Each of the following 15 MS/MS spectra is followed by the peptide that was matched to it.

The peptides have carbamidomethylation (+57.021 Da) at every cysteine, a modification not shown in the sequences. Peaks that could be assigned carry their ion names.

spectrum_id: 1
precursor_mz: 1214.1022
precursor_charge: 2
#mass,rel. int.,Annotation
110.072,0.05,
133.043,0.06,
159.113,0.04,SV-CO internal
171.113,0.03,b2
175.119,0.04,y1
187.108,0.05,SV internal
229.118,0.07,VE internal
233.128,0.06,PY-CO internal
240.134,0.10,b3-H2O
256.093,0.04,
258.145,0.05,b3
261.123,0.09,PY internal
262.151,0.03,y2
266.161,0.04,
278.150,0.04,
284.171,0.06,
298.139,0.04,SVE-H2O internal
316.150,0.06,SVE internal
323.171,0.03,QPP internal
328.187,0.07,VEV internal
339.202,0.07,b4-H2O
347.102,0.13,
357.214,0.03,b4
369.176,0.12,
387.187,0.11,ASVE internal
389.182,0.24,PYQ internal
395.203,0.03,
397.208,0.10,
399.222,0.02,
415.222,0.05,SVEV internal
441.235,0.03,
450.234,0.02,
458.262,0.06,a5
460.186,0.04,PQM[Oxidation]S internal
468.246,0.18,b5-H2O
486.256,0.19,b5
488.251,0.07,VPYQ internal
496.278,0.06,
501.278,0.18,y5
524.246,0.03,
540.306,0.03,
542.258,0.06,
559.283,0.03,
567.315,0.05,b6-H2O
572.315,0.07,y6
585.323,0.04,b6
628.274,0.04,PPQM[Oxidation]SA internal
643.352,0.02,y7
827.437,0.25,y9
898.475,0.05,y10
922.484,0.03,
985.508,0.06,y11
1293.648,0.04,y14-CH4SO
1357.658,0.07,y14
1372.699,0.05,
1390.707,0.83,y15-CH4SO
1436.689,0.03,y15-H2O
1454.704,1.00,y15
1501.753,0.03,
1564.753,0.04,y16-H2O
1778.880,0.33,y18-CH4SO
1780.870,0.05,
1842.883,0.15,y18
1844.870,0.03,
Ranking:
- VASVEVPYQPPQM[Oxidation]SAPSAAPAASR 99%
Mods: oxidation on M13 | Chemical formula: C105H167N29O35S | Protein match: Far upstream element-binding protein 3 isoform X1 (LOC118277075, A0A9R0ERN0) | Organism: Spodoptera frugiperda

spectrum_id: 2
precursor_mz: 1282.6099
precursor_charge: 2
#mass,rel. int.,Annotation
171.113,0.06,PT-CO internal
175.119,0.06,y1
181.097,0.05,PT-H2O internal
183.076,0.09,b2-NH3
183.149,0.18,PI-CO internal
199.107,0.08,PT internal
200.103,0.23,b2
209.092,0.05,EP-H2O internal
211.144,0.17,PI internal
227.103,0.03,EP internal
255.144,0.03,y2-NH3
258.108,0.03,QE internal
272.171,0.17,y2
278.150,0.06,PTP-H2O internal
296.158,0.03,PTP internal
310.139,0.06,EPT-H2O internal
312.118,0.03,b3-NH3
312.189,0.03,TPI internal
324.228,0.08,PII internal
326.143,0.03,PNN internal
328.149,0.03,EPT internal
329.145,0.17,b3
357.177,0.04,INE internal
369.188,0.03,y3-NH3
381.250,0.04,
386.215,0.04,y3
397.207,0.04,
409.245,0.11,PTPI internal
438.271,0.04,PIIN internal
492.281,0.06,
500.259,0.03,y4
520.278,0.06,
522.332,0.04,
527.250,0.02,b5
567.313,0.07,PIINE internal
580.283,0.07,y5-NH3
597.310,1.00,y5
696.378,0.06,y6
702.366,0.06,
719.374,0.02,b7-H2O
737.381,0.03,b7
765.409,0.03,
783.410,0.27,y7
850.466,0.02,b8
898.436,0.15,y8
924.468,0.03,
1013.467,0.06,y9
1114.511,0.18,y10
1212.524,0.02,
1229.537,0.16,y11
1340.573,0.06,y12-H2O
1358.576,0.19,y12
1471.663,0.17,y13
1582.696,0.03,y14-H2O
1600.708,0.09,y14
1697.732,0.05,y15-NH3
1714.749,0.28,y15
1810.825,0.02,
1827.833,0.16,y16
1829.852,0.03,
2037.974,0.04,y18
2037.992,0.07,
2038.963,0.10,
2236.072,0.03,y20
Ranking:
- AQEPTPIINELEDTDDSVPNNPR 99%
Mods: none | Chemical formula: C107H170N30O43 | Protein match: Coiled-coil domain-containing protein 174 (LOC118278235, A0A9R0ERG0) | Organism: Spodoptera frugiperda

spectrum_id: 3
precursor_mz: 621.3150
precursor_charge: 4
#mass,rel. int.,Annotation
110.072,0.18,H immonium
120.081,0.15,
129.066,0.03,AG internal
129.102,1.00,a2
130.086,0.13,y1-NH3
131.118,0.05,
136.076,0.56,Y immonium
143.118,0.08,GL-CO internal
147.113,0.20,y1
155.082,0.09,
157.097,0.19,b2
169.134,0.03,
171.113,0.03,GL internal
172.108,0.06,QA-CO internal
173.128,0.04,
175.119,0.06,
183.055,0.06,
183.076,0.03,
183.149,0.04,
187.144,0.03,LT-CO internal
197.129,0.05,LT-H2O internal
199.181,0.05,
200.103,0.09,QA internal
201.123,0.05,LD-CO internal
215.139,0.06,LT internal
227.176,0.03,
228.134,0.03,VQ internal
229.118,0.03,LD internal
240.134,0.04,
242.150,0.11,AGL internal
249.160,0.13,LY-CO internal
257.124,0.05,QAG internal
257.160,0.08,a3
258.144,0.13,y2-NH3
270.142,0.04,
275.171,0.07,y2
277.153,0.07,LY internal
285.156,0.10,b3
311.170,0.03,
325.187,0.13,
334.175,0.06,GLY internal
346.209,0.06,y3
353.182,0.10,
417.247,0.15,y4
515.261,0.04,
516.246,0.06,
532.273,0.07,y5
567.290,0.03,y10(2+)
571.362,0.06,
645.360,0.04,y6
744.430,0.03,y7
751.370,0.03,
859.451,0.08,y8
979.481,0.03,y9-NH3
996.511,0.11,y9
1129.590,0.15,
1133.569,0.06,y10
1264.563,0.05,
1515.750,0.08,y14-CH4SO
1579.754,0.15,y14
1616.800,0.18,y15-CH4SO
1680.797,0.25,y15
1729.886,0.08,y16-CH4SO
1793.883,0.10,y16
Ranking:
- GVQAGLYLTGEM[Oxidation]LHHDVLDAAQK 99%
Mods: oxidation on M12 | Chemical formula: C108H172N30O35S | Protein match: NIF3-like protein 1 (LOC118266746, A0A9R0E5K9) | Organism: Spodoptera frugiperda

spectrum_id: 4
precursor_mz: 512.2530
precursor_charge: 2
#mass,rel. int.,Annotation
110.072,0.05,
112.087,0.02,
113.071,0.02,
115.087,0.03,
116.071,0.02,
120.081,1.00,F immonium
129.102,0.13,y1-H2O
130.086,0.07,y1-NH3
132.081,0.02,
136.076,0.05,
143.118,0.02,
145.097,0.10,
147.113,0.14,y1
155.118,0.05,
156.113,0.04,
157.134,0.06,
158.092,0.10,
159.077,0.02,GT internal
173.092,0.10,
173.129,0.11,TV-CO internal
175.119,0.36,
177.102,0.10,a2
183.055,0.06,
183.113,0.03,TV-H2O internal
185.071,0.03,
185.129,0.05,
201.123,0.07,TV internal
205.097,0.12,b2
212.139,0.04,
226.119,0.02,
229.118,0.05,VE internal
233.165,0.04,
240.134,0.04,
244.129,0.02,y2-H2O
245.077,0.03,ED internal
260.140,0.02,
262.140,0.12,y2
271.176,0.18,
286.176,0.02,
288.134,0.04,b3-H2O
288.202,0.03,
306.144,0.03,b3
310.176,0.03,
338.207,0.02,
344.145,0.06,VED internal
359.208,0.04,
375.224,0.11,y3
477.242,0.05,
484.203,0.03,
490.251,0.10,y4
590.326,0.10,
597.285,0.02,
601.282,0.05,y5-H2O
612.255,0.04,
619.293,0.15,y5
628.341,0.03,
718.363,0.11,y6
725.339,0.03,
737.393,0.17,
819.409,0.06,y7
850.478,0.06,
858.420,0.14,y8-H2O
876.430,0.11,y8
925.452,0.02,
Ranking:
- FGTVEDLDK 99%
Mods: none | Chemical formula: C45H70N10O17

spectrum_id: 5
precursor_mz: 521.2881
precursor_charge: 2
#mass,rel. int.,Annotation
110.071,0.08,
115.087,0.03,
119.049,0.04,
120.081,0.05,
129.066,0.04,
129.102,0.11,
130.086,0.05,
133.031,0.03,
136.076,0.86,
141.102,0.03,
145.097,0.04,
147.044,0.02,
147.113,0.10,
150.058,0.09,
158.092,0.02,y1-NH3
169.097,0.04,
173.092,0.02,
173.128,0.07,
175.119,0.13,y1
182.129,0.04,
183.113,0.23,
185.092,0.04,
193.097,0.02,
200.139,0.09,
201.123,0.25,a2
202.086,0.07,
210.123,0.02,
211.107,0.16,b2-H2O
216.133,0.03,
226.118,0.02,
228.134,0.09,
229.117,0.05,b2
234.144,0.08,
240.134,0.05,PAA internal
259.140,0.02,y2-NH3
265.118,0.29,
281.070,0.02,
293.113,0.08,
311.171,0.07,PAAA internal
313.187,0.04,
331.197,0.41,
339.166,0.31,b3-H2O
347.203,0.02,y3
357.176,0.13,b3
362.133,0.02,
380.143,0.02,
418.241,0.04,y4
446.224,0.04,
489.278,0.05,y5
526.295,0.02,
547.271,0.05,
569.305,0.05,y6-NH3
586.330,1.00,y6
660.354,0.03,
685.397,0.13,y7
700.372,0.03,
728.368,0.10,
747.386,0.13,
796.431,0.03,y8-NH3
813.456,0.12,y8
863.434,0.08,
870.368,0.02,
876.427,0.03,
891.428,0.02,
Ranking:
- EVQVPAAATR 99%
Mods: none | Chemical formula: C44H76N14O15

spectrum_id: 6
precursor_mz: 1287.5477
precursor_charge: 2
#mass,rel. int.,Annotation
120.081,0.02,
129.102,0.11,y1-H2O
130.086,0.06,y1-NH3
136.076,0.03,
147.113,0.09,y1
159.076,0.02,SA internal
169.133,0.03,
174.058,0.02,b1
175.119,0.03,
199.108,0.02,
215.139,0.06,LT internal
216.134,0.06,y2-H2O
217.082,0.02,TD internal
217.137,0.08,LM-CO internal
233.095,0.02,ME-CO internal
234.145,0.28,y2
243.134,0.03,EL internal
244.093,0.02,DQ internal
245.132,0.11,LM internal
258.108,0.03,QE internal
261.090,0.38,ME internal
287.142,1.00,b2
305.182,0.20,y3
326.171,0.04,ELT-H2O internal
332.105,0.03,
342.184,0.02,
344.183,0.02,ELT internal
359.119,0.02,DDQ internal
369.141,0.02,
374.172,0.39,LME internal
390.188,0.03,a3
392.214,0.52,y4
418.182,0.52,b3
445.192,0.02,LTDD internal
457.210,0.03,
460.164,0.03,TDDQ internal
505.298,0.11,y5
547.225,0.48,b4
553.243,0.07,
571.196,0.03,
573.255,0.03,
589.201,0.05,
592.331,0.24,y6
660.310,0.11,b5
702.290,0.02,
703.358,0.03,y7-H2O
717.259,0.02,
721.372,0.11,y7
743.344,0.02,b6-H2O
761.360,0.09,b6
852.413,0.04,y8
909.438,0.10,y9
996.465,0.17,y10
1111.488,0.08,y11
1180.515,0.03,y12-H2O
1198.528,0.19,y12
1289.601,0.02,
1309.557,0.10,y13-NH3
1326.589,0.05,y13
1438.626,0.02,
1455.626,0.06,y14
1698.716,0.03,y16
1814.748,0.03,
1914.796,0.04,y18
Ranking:
- [Acetyl]-MLMELTDDQEQSDSGMESLSASK 99%
Mods: acetylation on the N-terminus | Chemical formula: C102H168N26O45S3 | Protein match: Mitochondrial import receptor subunit TOM22 homolog (LOC118269313, A0A2H1WQ16) | Organism: Spodoptera frugiperda

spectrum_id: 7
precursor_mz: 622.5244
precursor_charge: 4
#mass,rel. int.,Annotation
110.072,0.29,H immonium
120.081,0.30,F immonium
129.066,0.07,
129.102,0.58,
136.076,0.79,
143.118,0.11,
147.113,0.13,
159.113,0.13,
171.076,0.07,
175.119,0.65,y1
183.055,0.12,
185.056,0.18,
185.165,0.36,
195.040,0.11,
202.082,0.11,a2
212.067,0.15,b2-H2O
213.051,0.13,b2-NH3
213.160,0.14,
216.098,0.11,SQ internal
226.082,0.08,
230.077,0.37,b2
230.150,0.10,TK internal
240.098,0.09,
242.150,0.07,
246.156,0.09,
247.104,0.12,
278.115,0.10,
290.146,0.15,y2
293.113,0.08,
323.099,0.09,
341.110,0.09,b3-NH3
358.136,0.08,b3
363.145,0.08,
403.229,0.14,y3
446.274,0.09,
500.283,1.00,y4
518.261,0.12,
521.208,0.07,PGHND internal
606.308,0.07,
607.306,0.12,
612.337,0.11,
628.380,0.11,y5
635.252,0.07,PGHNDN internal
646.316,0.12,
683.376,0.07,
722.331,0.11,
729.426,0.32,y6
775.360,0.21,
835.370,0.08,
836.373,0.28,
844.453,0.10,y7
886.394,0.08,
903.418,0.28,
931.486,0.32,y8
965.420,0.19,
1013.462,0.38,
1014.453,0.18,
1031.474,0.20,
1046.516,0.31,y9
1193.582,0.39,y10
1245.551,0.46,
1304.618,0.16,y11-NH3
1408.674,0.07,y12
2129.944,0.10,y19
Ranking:
- DNQPGHNDNSSQFDSDTKPIDR 99%
Mods: none | Chemical formula: C100H151N33O42

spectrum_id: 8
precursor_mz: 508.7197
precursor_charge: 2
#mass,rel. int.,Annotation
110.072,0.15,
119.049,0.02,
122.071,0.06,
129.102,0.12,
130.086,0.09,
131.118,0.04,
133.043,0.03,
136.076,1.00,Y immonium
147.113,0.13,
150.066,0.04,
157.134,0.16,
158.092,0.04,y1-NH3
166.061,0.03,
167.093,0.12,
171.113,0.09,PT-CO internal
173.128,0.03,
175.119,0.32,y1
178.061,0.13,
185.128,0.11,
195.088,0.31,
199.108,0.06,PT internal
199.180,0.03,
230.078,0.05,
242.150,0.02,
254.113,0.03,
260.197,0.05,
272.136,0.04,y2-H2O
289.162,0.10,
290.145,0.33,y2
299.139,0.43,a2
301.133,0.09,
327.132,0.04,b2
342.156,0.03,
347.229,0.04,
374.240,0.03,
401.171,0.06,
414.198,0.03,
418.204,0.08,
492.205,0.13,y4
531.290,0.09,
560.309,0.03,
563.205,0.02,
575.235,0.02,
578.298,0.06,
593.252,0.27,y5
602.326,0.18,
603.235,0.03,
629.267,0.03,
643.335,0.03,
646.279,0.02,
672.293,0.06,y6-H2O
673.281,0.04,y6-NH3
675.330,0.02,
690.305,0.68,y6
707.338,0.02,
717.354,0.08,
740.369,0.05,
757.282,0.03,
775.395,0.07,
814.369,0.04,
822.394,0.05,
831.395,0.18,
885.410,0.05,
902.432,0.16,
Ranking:
- YYPTSDDR 99%
Mods: none | Chemical formula: C44H61N11O17 | Protein match: SFRICE_013062 (LOC118281842, A0A2H1WRA0) | Organism: Spodoptera frugiperda

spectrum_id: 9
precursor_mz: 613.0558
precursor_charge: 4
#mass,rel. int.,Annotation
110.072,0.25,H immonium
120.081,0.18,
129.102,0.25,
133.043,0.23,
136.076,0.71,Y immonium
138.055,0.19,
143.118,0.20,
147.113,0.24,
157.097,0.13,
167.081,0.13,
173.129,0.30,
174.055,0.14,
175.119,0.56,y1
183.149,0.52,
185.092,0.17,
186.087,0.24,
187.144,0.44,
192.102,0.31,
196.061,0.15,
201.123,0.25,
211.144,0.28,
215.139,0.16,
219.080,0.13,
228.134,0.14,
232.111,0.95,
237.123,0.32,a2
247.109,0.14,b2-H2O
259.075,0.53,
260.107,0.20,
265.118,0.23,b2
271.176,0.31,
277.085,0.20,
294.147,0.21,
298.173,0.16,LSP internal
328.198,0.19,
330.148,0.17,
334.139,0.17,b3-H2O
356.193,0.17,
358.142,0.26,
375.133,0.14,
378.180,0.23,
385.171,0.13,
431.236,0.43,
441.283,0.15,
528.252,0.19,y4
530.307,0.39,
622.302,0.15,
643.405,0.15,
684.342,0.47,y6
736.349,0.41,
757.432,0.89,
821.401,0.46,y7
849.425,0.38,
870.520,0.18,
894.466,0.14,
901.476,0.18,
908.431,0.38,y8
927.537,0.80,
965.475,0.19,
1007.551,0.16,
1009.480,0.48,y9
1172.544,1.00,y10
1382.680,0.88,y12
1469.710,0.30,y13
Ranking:
- YTSLSDVTLSPIYTSHGVTHDR 90%
Mods: none | Chemical formula: C107H165N29O37

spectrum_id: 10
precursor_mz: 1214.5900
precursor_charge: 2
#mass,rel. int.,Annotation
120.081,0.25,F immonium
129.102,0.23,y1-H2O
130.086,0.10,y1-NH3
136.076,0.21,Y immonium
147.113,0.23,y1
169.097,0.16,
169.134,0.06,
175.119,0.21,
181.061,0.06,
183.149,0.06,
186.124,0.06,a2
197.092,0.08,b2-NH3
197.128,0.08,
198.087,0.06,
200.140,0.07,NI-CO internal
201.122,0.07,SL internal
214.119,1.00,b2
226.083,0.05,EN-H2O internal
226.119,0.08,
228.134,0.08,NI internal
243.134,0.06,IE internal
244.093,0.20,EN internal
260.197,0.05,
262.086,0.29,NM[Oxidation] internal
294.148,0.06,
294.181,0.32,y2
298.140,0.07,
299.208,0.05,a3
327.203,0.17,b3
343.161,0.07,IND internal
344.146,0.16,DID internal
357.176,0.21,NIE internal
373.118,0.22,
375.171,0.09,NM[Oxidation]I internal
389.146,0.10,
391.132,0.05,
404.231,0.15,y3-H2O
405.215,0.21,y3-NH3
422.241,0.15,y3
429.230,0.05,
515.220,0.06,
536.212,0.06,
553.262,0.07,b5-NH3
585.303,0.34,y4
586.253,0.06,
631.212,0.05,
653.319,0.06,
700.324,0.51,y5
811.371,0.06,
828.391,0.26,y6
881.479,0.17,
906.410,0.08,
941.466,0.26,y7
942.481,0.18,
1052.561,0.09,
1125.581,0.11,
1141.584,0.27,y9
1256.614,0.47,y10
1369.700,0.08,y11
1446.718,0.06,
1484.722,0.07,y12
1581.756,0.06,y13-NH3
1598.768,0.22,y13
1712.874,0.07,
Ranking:
- VNIENM[Oxidation]INDIDSLLQDYQFK 99%
Mods: oxidation on M6 | Chemical formula: C106H166N26O37S

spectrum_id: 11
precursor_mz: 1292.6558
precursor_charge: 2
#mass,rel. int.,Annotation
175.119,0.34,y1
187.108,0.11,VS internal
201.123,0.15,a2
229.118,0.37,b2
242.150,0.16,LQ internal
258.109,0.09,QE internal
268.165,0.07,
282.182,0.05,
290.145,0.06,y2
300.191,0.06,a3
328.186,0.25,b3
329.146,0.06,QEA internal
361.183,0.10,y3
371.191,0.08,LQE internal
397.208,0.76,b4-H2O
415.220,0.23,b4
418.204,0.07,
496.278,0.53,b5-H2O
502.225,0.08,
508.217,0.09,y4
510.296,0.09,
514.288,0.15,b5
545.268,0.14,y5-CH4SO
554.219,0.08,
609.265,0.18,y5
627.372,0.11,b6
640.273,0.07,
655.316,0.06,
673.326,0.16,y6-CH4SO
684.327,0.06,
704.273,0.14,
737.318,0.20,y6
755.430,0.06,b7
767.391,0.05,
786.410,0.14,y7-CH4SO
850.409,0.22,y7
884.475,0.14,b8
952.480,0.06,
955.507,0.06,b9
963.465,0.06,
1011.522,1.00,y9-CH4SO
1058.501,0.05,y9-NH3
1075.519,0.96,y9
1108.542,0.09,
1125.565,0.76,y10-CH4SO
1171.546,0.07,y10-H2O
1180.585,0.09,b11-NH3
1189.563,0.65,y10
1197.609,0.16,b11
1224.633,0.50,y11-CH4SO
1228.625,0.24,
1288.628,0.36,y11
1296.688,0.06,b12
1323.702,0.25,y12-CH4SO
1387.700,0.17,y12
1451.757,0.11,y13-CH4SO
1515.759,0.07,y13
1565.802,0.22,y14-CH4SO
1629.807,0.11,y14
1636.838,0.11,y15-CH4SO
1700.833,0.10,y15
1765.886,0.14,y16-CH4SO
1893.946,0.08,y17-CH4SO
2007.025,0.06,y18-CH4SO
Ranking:
- DLVSVLQEANQVVNPQLQTM[Oxidation]ADR 99%
Mods: oxidation on M20 | Chemical formula: C108H182N32O39S

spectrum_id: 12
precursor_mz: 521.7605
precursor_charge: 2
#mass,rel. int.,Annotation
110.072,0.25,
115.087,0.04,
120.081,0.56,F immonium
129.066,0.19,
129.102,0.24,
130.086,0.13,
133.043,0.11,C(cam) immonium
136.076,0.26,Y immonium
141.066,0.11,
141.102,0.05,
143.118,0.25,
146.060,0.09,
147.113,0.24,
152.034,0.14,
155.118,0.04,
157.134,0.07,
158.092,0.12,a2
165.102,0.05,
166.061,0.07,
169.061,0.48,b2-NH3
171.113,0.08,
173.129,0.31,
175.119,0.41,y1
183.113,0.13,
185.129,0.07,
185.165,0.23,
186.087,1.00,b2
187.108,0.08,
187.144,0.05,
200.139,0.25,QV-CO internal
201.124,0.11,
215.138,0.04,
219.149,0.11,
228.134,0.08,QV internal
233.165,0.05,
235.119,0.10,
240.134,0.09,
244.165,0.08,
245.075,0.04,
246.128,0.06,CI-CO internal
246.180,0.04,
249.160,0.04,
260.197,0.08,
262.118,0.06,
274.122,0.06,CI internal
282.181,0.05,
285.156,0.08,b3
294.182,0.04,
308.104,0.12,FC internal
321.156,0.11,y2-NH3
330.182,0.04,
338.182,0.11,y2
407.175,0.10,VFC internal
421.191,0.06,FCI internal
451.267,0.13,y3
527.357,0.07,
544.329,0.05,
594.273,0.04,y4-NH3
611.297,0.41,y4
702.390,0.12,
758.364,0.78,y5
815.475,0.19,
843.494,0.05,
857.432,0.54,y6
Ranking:
- GQVFCIYR 99%
Mods: only the fixed ones | Chemical formula: C47H71N13O12S

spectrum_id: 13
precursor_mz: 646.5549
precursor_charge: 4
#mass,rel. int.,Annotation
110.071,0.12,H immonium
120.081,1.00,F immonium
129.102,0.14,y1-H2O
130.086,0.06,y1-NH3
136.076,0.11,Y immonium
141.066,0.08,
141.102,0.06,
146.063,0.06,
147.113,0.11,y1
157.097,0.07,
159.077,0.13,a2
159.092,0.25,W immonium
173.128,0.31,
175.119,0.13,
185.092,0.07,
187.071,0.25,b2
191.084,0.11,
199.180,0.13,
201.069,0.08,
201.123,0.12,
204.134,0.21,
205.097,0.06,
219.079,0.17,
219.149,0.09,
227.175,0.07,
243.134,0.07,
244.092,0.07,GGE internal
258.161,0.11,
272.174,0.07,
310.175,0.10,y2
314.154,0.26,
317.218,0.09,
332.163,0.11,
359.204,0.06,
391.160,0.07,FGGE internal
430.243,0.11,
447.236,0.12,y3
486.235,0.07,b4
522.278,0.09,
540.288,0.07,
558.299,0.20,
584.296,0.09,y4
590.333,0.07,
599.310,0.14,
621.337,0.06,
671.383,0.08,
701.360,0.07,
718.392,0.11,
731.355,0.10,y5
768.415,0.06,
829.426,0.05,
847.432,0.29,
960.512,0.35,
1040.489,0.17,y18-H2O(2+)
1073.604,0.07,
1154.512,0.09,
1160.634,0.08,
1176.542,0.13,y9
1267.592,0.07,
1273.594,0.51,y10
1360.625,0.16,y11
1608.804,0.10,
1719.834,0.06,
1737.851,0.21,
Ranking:
- GELWVFGGEFTSPSETQFHHYK 90%
Mods: none | Chemical formula: C121H163N29O35

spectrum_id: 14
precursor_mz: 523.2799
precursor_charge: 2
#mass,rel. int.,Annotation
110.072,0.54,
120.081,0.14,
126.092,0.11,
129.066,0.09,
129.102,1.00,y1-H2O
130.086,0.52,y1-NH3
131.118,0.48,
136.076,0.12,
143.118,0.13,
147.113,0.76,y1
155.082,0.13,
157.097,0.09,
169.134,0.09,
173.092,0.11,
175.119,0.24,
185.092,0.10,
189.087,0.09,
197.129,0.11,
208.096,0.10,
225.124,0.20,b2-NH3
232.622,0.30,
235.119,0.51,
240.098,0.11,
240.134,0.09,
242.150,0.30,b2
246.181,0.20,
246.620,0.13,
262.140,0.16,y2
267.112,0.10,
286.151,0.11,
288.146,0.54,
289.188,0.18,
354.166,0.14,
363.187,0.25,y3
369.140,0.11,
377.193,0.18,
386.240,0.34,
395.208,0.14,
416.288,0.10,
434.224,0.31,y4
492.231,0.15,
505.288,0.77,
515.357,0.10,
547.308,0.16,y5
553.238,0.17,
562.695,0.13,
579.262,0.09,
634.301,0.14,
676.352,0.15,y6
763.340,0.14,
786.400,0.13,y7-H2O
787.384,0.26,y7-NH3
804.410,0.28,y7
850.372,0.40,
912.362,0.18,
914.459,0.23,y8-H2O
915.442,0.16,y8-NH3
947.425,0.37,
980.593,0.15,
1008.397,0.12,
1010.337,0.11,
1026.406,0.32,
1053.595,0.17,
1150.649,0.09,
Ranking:
- LQQELATDK 99%
Mods: none | Chemical formula: C44H76N12O17

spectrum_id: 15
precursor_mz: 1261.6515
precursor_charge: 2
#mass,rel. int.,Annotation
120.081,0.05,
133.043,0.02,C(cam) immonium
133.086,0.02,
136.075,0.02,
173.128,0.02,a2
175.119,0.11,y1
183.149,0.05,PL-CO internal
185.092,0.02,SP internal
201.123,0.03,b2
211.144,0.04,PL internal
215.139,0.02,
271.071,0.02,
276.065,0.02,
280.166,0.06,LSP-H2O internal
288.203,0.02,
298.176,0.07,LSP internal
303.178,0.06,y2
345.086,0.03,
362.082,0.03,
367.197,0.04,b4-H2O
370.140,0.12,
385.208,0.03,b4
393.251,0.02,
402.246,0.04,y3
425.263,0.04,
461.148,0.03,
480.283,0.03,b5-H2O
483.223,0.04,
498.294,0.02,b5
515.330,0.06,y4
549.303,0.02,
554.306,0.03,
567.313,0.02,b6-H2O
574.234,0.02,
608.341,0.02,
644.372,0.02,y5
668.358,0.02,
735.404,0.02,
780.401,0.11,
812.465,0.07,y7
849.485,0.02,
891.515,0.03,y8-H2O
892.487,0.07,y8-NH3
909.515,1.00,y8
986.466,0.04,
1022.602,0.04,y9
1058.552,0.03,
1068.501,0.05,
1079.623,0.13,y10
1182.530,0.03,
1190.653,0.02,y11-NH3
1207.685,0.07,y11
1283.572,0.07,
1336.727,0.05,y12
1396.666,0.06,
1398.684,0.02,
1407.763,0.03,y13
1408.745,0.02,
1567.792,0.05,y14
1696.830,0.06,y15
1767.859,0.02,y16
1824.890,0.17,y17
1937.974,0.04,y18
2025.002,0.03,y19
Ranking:
- SLSPLSLGAECAEQGLPPAELVQR 95%
Mods: only the fixed ones | Chemical formula: C108H180N30O37S

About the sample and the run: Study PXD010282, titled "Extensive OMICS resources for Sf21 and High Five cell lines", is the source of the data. Organisms in this study: Spodoptera frugiperda and Trichoplusia ni. Digestion protease: trypsin. Where isotope peaks gave a fragment's charge, it was converted to its singly charged m/z.